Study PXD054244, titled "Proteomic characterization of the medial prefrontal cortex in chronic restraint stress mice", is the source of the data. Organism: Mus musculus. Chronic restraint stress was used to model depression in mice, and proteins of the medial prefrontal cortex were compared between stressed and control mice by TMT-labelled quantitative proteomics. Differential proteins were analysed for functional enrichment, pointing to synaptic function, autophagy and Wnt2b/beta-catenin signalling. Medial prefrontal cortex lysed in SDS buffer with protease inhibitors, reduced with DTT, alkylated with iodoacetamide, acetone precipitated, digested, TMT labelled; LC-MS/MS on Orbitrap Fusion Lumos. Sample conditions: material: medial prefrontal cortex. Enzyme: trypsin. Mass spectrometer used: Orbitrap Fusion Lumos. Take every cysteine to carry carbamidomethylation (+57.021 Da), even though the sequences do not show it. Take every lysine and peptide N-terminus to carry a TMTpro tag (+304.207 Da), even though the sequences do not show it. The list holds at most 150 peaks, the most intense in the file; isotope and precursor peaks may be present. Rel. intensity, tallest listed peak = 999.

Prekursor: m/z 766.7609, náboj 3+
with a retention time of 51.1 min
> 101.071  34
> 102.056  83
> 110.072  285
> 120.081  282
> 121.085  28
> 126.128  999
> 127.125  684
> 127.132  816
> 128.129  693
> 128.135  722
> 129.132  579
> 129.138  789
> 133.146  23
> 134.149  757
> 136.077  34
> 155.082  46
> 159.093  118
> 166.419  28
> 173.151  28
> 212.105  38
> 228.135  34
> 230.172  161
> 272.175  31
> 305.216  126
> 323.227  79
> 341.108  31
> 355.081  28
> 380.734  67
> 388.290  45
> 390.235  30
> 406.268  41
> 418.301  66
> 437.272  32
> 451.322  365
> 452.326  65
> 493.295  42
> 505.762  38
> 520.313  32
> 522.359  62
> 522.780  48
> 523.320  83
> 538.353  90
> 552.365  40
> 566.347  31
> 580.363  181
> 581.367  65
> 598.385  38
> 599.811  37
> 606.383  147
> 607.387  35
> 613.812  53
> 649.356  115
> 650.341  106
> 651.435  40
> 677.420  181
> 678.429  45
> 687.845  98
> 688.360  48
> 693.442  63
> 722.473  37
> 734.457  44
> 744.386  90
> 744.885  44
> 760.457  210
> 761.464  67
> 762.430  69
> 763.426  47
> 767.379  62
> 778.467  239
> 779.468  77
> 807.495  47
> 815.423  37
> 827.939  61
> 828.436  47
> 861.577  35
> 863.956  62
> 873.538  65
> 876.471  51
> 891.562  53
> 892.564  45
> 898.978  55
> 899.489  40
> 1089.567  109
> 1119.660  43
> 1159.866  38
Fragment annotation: 451.32 (y1 +K), 580.36 (y2 +E), 693.44 (y3 +L), 807.50 (y4 +N), 406.27 (b1 +T), 493.30 (b2 +S), 606.38 (b3 +L), 677.42 (b4 +A), 778.47 (b5 +T), 891.56 (b6 +I), 1119.66 (b8 +LD), 760.46 (b5-H2O), 873.54 (b6-H2O), 102.06 (imm E), 305.22 (cleaved tag), 126.13 (reporter ion), 127.13 (reporter ion), 127.13 (reporter ion), 128.13 (reporter ion), 128.14 (reporter ion), 129.13 (reporter ion), 129.14 (reporter ion), 133.15 (reporter ion), 134.15 (reporter ion), 452.33 (y1 13C), 581.37 (y2 13C), 607.39 (b3 13C), 678.43 (b4 13C), 761.46 (b5-H2O 13C), 779.47 (b5 13C), 892.56 (b6 13C)
Assignment: TSLATILDGGEENLEK
Match confidence: 99%
Runners-up: -
PTMs: only the fixed ones; Molecular formula: C87[13C]14H170N20[15N]4O35; Precursor mass error: -0.1 ppm; Matched intensity: 71%; Cleavages seen: 11 of 15; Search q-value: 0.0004; Protein match: Negative elongation factor D (Nelfcd, Q922L6); Position in protein: 208-223